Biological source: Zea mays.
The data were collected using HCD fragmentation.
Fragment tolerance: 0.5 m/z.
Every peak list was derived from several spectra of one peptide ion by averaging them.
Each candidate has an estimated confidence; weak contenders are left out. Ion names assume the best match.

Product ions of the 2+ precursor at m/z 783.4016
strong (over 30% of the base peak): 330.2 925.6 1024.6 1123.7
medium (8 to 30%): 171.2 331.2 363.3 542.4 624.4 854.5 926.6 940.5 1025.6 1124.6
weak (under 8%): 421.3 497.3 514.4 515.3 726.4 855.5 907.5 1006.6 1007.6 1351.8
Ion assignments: 624.4 is y5, 854.5 is y7 +ET, 925.6 is y8 +A, 1024.6 is y9 +V, 1123.7 is y10 +V, 1351.8 is y12 +DI, 330.2 is b3 +DVD, 542.4 is b5 +IV, 363.3 is y3-H2O, 907.5 is y8-H2O, 1006.6 is y9-H2O, 514.4 is a5, 855.5 is y7 M+1, 926.6 is y8 M+1, 1025.6 is y9 M+1, 1124.6 is y10 M+1
Leading candidate: DVDIVVAETGWPHK (confident, 99%)
Chemical formula: C71H108N18O22
Backbone bonds with an ion: 7 of 13
Order taken from the database: D1-V2, E8-T9, G10-K14